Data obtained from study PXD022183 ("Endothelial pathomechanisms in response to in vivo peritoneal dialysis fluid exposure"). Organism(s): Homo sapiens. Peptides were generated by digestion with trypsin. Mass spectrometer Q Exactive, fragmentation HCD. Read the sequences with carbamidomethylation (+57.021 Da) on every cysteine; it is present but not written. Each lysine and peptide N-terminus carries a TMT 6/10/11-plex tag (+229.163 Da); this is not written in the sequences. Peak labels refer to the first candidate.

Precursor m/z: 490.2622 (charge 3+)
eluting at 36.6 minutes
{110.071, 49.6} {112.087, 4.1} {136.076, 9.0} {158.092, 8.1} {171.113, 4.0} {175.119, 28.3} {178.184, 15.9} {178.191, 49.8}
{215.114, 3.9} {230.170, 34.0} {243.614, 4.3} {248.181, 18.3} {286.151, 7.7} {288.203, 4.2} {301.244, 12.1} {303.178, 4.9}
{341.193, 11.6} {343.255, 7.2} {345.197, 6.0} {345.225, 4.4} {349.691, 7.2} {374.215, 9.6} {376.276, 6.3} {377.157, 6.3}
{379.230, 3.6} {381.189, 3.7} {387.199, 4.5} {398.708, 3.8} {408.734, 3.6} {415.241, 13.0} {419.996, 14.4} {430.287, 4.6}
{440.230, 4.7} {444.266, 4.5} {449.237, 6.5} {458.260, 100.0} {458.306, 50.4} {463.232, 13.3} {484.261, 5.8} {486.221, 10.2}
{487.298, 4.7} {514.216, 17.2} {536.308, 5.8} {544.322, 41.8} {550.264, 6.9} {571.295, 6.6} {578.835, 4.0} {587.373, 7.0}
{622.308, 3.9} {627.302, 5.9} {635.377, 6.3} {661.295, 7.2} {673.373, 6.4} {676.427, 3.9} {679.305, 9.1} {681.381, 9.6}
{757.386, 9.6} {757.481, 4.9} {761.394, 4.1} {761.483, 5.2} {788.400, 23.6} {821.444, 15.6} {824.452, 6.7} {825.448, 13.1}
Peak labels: 110.071 [imm(H)]; 112.087 [imm(R-NH3)]; 158.092 [y_1-NH3]; 175.119 [y_1]; 230.170 [tag ion]; 286.151 [y_2-NH3]; 303.178 [y_2]; 341.193 [y_6++]; 343.255 [b_1]; 374.215 [y_3]; 398.708 [y_7++]; 430.287 [b_2]; 463.232 [b_6++]; 484.261 [prec-H2O+++]; 487.298 [y_4]; 673.373 [b_4]; 681.381 [y_6]; 788.400 [b_5]
ID: LSNEN(deam)HGIAQR - very likely
Theoretical neutral mass: 1467.7633 Da | Mass error: +1.0 ppm | Intensity explained: 30% | Cleavages seen: 9 of 10 | Taxon: Homo sapiens | Measured neutral mass: 1467.765 Da | Residues whose order the peaks leave open: N3-E4